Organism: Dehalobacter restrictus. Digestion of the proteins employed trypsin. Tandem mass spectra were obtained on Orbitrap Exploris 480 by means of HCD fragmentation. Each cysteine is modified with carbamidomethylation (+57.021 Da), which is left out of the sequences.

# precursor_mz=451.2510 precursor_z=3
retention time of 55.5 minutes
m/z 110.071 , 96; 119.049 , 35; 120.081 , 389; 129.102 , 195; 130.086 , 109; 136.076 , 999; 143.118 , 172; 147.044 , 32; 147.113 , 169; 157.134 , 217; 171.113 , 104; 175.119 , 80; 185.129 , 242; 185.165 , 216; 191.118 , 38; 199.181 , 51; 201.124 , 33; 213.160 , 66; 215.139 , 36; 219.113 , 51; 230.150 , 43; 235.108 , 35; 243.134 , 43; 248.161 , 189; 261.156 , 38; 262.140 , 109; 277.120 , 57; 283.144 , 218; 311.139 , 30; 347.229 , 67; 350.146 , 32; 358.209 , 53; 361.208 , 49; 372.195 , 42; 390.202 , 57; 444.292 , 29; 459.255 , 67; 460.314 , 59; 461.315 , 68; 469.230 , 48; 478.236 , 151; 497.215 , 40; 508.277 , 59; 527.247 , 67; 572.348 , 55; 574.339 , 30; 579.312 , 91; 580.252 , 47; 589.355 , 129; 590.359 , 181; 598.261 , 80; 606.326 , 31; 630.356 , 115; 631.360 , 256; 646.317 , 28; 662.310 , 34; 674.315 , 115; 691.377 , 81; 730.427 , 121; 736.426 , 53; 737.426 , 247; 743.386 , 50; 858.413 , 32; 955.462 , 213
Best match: IALVPDHFTPNK, 0.99
Explained intensity: 33%
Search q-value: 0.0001
Source protein: 3-isopropylmalate dehydratase large subunit (leuC, A0A857DJJ4)
Neutral mass: 1350.731 Da
Order taken from the database: I1-A2, L3-V4
Peak annotations: 110.07 (H immonium); 120.08 (F immonium); 129.10 (y_1-H2O); 130.09 (y_1-NH3); 147.11 (y_1); 157.13 (a_2); 185.13 (b_2); 261.16 (y_2); 350.15 (internal PDH); 358.21 (y_3); 372.20 (y_6²⁺); 459.26 (y_4); 469.23 (y_8-H2O²⁺); 478.24 (y_8²⁺); 497.22 (internal PDHF); 598.26 (internal PDHFT); 606.33 (y_5); 743.39 (y_6); 858.41 (y_7); 955.46 (y_8)
Likely also present: YFELVTK [z=2] - 248.16 (y_2); 311.14 (b_2); 347.23 (y_3); 460.31 (y_4); 589.36 (y_5); 736.43 (y_6)